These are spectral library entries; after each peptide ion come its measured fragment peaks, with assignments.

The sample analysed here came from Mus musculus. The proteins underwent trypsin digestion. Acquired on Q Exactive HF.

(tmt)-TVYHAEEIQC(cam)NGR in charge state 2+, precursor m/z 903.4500
110.072 280 imm(H)
112.088 71 imm(R-NH3)
138.055 106
156.123 51
158.093 112 y1-NH3+
173.150 126
175.119 225 y1+
175.157 48
176.160 128
186.153 86
188.160 96
201.087 51 internal-AE
209.104 119 internal-HA
230.171 999 intact tag
232.141 51 y2+
287.192 150
301.130 93 internal-YH
303.224 240 a1+
313.208 94
331.218 670 b1+
346.183 51 y3+
359.213 143
365.709 104
372.751 58
376.276 176
401.228 77
402.292 208 a2+
412.276 81 b2-H2O+
430.287 500 b2+
447.314 92
459.278 85
465.749 146 b6++
467.189 89 internal-HAEE
473.329 60
487.273 125
506.215 70 y4+
530.271 185 b7++
544.295 64
565.355 131 a3+
593.351 440 b3+
634.276 69 y5+
643.402 67
702.415 134 a4+
730.409 188 b4+
740.452 74
744.494 89
747.359 178 y6+
787.907 61
788.406 81
801.448 77 b5+
876.403 155 y7+
930.490 95 b6+
1005.446 146 y8+
1031.531 46
1059.541 98 b7+
1076.481 305 y9+
1196.511 50 y10-NH3+
1213.542 235 y10+
1376.604 184 y11+
1475.673 81 y12+
1576.728 61
1631.734 51
1647.754 56
1648.761 128
Assignment confidence: confident, 99%

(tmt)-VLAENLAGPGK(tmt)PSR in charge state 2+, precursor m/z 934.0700
155.126 27
173.150 45
175.119 84 y1+
176.160 49
186.153 42
188.160 54
229.166 34
230.171 999 intact tag
301.244 367 a1+
313.244 36
328.255 34
329.239 580 b1+
359.204 122 y3+
414.329 56 a2+
442.323 353 b2+
485.366 34 a3+
512.338 35 internal-PGK(tmt)
513.361 199 b3+
541.367 27
569.362 76 internal-GPGK(tmt)
614.409 52 a4+
640.400 61
642.404 215 b4+
716.463 27 y4+
728.452 41 a5+
754.965 62 b11++
756.447 272 b5+
769.948 29 y13++
771.457 39
810.506 27
841.537 56 a6+
853.510 64 y6-NH3+
856.012 40
867.527 54
869.531 132 b6+
870.537 150 y6+
910.534 101 y7-NH3+
925.057 36 precursor-H2O++
925.552 120 precursor-NH3++
927.559 180 y7+
940.569 101 b7+
981.570 57 y8-NH3+
996.568 27
997.591 74 b8+
998.597 205 y8+
1067.604 40
1111.682 84 y9+
1168.691 28
1180.693 42
1208.699 61 y10-NH3+
1225.725 172 y10+
1337.752 31 y11-NH3+
1354.771 122 y11+
1408.774 28 y12-NH3+
1425.804 198 y12+
1521.868 28 y13-NH3+
1538.889 257 y13+
1637.960 60
1691.988 32
1692.972 55
1694.981 49
1708.995 82
1709.995 244
1713.004 196
Assignment confidence: confident, 99%